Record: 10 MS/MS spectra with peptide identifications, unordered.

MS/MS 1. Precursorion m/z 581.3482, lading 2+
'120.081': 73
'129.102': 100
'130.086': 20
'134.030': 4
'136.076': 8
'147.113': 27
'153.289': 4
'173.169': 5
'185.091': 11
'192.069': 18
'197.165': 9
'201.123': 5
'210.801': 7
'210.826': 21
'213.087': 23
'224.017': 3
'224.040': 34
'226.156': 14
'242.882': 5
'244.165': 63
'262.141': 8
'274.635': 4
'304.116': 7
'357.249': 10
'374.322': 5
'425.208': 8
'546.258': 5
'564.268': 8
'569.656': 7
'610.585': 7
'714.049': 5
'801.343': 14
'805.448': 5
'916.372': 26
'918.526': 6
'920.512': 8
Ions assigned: {"147.113": "y1 +K", "244.165": "y2 +P", "357.249": "y3 +I", "920.512": "y8", "805.448": "b7", "918.526": "b8 +I", "129.102": "y1-H2O", "130.086": "y1-NH3", "226.156": "y2-H2O", "304.116": "int. TSD", "120.081": "imm(F)"}
Suggested sequence: KITSDIFIPK
Estimated confidence: fairly confident, 90%
Close rivals: none found
Share of listed intensity explained: 57%
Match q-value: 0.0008
Protein match: Ribonuclease R (rnr, O32231)

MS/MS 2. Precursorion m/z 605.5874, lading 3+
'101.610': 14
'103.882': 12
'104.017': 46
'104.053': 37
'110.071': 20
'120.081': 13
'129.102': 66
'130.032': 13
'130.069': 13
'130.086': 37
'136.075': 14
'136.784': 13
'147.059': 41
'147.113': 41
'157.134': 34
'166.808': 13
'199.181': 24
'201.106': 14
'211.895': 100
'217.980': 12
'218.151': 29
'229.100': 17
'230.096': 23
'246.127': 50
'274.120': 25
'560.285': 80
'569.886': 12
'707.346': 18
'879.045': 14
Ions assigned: {"147.113": "y1 +K", "218.151": "y2 +A", "560.285": "y5 +PMN", "707.346": "y6 +F", "274.120": "b2 +VC[+71.0371]", "129.102": "y1-H2O", "130.086": "y1-NH3", "246.127": "a2", "201.106": "int. PM-CO", "229.100": "int. PM", "104.053": "imm(M)", "110.071": "imm(H)", "120.081": "imm(F)", "136.075": "imm(Y)"}
Suggested sequence: VC[+71.0371]MNC[+71.0371]DYHFPMNAK
Estimated confidence: fairly confident, 90%
Close rivals: none found
Protein match: Acetyl-coenzyme A carboxylase carboxyl transferase subunit beta (accD, C0SP93)

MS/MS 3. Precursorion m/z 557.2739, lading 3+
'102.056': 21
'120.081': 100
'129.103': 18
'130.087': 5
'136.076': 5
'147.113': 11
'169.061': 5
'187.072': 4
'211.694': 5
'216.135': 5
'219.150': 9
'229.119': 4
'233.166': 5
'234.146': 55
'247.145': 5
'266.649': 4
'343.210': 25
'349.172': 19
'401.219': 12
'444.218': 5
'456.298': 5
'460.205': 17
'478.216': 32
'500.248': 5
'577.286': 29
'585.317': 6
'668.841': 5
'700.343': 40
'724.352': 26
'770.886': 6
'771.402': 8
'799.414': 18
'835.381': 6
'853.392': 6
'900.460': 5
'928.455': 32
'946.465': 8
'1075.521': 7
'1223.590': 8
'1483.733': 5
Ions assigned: {"147.113": "y1 +K", "234.146": "y2 +S", "349.172": "y3 +D", "478.216": "y4 +E", "577.286": "y5 +V", "724.352": "y6 +F", "853.392": "y7 +E", "1223.590": "y10 +RDV", "668.841": "y11^2 +I", "1483.733": "y12 +F", "770.886": "y13^2 +G", "187.072": "b2 +EG", "946.465": "b8", "129.103": "y1-H2O", "130.087": "y1-NH3", "216.135": "y2-H2O", "460.205": "y4-H2O", "835.381": "y7-H2O", "169.061": "b2-H2O", "585.317": "b5-H2O", "700.343": "b6-H2O", "799.414": "b7-H2O", "928.455": "b8-H2O", "1075.521": "b9-H2O", "102.056": "a1", "219.150": "int. FV-CO", "229.119": "int. VE", "247.145": "int. FV", "500.248": "int. RDVE", "120.081": "imm(F)"}
Suggested sequence: EGFIRDVEFVEDSK
Estimated confidence: confident, 99%
Close rivals: none found
Share of listed intensity explained: 87%
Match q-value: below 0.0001
Protein match: Small ribosomal subunit protein uS8 (rpsH, P12879)

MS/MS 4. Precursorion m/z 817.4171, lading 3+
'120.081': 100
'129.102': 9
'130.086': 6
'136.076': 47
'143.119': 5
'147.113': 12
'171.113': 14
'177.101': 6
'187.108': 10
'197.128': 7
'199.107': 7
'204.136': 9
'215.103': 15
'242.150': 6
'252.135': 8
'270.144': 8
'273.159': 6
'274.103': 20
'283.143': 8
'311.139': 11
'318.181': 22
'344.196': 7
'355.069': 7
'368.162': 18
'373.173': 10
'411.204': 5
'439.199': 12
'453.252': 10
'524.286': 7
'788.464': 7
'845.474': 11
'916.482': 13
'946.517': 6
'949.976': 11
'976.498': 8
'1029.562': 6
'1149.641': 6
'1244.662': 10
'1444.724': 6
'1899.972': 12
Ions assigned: {"147.113": "y1 +K", "916.482": "y8", "1029.562": "y9 +I", "1244.662": "y11 +SQ", "1444.724": "y13 +EA", "949.976": "y18^2", "171.113": "b2 +LG", "318.181": "b3 +F", "129.102": "y1-H2O", "130.086": "y1-NH3", "976.498": "y19-H2O^2", "143.119": "a2", "199.107": "int. PT", "242.150": "int. QI", "252.135": "int. APT-H2O", "270.144": "int. APT", "283.143": "int. FY-CO", "311.139": "int. FY", "368.162": "int. GFY", "439.199": "int. GFYA", "120.081": "imm(F)", "136.076": "imm(Y)"}
Suggested sequence: LGFYAPTAGQEASQIATHFALEK
Estimated confidence: fairly confident, 90%
Close rivals: none found
Share of listed intensity explained: 68%
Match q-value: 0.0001
Protein match: Pyruvate dehydrogenase E1 component subunit alpha (pdhA, P21881)

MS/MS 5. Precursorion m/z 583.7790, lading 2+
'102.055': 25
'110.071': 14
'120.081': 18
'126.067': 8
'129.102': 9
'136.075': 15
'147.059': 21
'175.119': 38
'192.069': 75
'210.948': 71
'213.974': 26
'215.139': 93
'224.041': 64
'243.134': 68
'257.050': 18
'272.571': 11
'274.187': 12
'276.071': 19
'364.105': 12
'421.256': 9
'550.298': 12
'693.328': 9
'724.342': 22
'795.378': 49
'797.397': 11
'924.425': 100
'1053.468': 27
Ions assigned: {"175.119": "y1 +R", "274.187": "y2 +V", "421.256": "y3 +F", "550.298": "y4 +E", "724.342": "y5 +C[+71.0371]", "795.378": "y6 +A", "924.425": "y7 +E", "1053.468": "y8 +E", "243.134": "b2 +IE", "215.139": "a2", "102.055": "imm(E)", "120.081": "imm(F)"}
Suggested sequence: IEEAC[+71.0371]EFVR
Estimated confidence: fairly confident, 90%
Close rivals: none found
Protein match: 5'-nucleotidase YutF (yutF, O32125)

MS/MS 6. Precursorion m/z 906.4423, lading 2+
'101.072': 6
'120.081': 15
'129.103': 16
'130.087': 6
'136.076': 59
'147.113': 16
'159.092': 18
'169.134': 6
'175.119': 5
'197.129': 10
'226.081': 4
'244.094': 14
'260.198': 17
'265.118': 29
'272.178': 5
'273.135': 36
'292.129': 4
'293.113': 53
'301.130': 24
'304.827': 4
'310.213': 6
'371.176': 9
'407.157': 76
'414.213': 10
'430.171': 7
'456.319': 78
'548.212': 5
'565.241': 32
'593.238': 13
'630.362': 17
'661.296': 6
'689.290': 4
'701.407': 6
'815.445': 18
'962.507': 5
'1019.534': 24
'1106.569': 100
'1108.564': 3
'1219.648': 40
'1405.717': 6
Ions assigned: {"147.113": "y1 +K", "260.198": "y2 +L", "456.319": "y4 +PV", "630.362": "y5 +C[+71.0371]", "701.407": "y6 +A", "815.445": "y7 +N", "962.507": "y8 +F", "1019.534": "y9 +G", "1106.569": "y10 +S", "1219.648": "y11 +I", "1405.717": "y12 +W", "293.113": "b2 +YE", "407.157": "b3 +N", "593.238": "b4 +W", "129.103": "y1-H2O", "130.087": "y1-NH3", "689.290": "b5-NH3", "265.118": "a2", "565.241": "a4", "169.134": "int. PV-CO", "197.129": "int. PV", "226.081": "int. EN-H2O", "244.094": "int. EN", "273.135": "int. NW-CO", "292.129": "int. SGF", "301.130": "int. NW", "310.213": "int. PVL", "371.176": "int. C[+71.0371]PV", "414.213": "int. NWI", "430.171": "int. ENW", "120.081": "imm(F)", "136.076": "imm(Y)", "159.092": "imm(W)"}
Suggested sequence: YENWISGFNAC[+71.0371]PVLK
Estimated confidence: fairly confident, 90%
Close rivals: none found
Protein match: Deoxyadenosine/deoxycytidine kinase (dck, P37529)

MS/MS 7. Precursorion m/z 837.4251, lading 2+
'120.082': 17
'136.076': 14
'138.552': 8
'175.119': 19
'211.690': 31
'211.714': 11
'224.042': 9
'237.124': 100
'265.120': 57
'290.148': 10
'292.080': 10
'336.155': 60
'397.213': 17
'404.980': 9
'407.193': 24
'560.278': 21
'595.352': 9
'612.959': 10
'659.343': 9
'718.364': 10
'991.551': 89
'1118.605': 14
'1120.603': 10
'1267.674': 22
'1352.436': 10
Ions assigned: {"595.352": "y5", "991.551": "y9", "1120.603": "y10 +E", "1267.674": "y11 +F", "265.120": "b2 +TY", "336.155": "b3 +A", "407.193": "b4 +A", "237.124": "a2", "397.213": "int. PALD", "560.278": "int. PALDY", "659.343": "int. PALDYV", "120.082": "imm(F)", "136.076": "imm(Y)"}
Suggested sequence: TYAAFEPALDYVVSK
Estimated confidence: fairly confident, 90%
Close rivals: none found
Share of listed intensity explained: 75%
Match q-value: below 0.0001
Protein match: Carbamoyl phosphate synthase pyrimidine-specific large chain (pyrAB, P25994)

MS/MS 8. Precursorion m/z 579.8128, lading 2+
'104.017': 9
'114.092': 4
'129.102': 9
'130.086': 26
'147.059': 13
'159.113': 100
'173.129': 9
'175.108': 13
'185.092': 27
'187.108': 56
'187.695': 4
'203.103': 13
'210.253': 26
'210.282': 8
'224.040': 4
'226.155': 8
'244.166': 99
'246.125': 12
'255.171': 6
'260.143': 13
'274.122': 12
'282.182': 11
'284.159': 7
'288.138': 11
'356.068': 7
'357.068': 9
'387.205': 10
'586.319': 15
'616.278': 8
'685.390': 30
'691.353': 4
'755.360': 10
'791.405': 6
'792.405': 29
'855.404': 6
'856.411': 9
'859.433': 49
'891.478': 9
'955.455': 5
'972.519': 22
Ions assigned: {"244.166": "y2 +PK", "586.319": "y5 +VQD", "685.390": "y6 +V", "859.433": "y7 +C[+71.0371]", "972.519": "y8 +I", "187.108": "b2 +SV", "129.102": "y1-H2O", "130.086": "y1-NH3", "226.155": "y2-H2O", "282.182": "b3-H2O", "159.113": "a2", "246.125": "int. C[+71.0371]V-CO", "260.143": "int. IC[+71.0371]-CO", "274.122": "int. C[+71.0371]V", "288.138": "int. IC[+71.0371]", "387.205": "int. VIC[+71.0371]"}
Suggested sequence: SVIC[+71.0371]VVQDPK
Estimated confidence: fairly confident, 90%
Close rivals: none found
Protein match: Recombination protein RecR (recR, P24277)

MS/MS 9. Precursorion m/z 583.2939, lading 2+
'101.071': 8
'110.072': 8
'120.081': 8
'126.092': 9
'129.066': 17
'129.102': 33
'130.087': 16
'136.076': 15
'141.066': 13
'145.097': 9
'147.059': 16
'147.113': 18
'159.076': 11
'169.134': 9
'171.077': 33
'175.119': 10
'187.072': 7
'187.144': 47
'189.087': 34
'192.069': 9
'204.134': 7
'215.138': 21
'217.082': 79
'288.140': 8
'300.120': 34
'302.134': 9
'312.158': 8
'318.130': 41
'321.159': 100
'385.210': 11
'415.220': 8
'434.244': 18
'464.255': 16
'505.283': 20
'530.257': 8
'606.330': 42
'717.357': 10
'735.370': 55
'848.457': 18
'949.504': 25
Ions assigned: {"147.113": "y1 +K", "321.159": "y2 +C[+71.0371]", "434.244": "y3 +I", "505.283": "y4 +A", "606.330": "y5 +T", "735.370": "y6 +E", "848.457": "y7 +L", "949.504": "y8 +T", "217.082": "b2 +TD", "318.130": "b3 +T", "129.102": "y1-H2O", "130.087": "y1-NH3", "717.357": "y6-H2O", "300.120": "b3-H2O", "189.087": "a2", "187.144": "int. TL-CO", "215.138": "int. TL", "288.140": "int. IC[+71.0371]", "302.134": "int. ETA", "415.220": "int. LETA"}
Suggested sequence: TDTLETAIC[+71.0371]K
Estimated confidence: fairly confident, 90%
Close rivals: none found
Protein match: Acetoin utilization protein AcuB (acuB, P39066)

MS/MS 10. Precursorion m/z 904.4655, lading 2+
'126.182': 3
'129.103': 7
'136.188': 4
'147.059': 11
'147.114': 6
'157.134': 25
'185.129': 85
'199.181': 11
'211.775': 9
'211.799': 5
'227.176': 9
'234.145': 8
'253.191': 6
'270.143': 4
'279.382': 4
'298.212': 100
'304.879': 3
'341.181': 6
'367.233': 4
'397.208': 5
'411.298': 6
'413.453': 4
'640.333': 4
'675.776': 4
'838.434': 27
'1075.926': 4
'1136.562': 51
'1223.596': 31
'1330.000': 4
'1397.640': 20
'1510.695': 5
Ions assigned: {"147.114": "y1 +K", "234.145": "y2 +S", "397.208": "y3 +Y", "640.333": "y6 +GSV", "838.434": "y8 +PT", "1136.562": "y11 +PSN", "1223.596": "y12 +S", "1397.640": "y13 +C[+71.0371]", "185.129": "b2 +AI", "298.212": "b3 +L", "411.298": "b4 +I", "129.103": "y1-H2O", "157.134": "a2", "199.181": "int. IL-CO", "227.176": "int. IL"}
Suggested sequence: AILIC[+71.0371]SPSNPTGSVYSK
Estimated confidence: fairly confident, 90%
Close rivals: none found
Protein match: Putative aminotransferase YugH (yugH, Q795M6)

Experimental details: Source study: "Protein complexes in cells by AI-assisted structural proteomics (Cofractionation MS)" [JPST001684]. The sample under study is from Bacillus subtilis subsp. subtilis str. 168. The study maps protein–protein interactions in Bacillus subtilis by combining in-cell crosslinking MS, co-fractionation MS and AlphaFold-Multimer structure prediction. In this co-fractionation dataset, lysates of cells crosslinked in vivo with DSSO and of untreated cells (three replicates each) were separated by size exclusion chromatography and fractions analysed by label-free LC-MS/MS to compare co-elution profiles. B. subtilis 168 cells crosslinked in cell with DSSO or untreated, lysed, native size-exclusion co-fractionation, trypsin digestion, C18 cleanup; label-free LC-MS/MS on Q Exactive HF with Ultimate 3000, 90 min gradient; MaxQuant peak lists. Cleavage enzyme: trypsin.